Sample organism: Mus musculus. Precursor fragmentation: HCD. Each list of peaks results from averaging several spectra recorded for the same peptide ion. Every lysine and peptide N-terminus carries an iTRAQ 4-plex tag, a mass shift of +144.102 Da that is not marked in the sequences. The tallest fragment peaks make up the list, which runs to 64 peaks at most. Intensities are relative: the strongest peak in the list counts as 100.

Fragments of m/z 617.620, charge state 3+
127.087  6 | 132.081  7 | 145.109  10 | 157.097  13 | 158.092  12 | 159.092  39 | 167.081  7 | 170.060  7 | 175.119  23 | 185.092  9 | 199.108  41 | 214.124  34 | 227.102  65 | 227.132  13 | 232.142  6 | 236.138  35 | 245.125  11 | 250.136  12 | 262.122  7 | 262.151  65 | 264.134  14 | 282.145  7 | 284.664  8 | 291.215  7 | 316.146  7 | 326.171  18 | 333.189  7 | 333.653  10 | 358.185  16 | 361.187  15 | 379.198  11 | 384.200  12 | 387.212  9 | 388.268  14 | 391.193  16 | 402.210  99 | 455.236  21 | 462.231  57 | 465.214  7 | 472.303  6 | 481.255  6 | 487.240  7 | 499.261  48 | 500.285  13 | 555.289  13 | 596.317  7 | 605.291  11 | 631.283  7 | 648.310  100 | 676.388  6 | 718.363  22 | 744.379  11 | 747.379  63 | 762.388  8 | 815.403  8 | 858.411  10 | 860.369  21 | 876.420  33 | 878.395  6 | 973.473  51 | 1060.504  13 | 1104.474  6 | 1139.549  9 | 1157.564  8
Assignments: y1 175.119 | y2 262.151 | y3 391.193 | y4 462.231 | y5 648.310 | y6 747.379 | y7 876.420 | y8 973.473 | y8++ 487.240 | y9 1060.504 | y10 1157.564 | b1 232.142 | b2 333.189 | b9 1104.474 | y1-NH3 158.092 | y2-NH3 245.125 | y5-NH3 631.283 | y5-NH3++ 316.146 | y7-H2O 858.411 | y10-H2O 1139.549 | b3-H3PO4 402.210 | b4-H3PO4 499.261 | b5-H3PO4 596.317 | b7-H2O 860.369 | internal PS-CO 157.097 | internal PS-H2O 167.081 | internal PS 185.092 | internal PE-CO 199.108 | internal PE 227.102 | internal PPS-H2O 264.134 | internal PPS 282.145 | internal PEV 326.171 | internal PPPS 379.198 | internal PPPSPE 605.291 | imm. W 159.092 | tag ion 145.109
Possible peptides: {"STS(ph)PPPSPEVWAESR": "almost certain"}
Modifications: phosphorylation on S3; Formula: C75[13C]3H120N20[15N]O29P; Share of listed intensity explained: 73%; Bond coverage: 12 of 14; Source protein: Dematin (Dmtn, Q9WV69); Position in protein: 90-104; Taxon: Mus musculus; Order taken from the database: S3-P5